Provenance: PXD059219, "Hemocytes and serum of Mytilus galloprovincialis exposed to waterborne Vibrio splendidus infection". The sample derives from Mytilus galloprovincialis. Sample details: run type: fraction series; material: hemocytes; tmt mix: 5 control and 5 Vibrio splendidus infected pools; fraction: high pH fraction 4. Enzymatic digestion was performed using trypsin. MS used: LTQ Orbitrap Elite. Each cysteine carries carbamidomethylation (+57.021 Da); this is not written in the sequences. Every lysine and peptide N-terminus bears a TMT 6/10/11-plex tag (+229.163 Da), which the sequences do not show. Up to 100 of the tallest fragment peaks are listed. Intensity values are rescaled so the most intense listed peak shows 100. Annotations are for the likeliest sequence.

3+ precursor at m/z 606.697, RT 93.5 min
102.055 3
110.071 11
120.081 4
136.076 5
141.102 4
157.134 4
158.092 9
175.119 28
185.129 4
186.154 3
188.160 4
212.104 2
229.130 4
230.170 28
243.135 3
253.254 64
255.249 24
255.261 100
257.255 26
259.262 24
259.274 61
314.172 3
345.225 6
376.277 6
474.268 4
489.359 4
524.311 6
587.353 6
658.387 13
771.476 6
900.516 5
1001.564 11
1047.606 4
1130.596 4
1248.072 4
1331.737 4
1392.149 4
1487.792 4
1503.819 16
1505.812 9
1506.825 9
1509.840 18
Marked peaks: 175.119 y1 | 345.225 y3 | 474.268 y4 | 587.353 y5 | 658.387 y6 | 771.476 y7 | 900.516 y8 | 1001.564 y9 | 1130.596 y10 | 1047.606 b5 | 524.311 b5++ | 158.092 y1-NH3 | 229.130 y2-NH3 | 102.055 immonium E | 230.170 whole tag
Assignment: TKETEIAIEVAR
Confidence in the match: 99%
Modifications: only the fixed ones
Elemental formula: C74[13C]8H142N18[15N]2O25
Theoretical neutral mass: 1817.0664 Da
Bonds covered: 9 of 11
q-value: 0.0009
Source protein: Uncharacterized protein (MGAL_10B076708, A0A8B6G3W0)
Position in protein: 185-196
Taxon: Mytilus galloprovincialis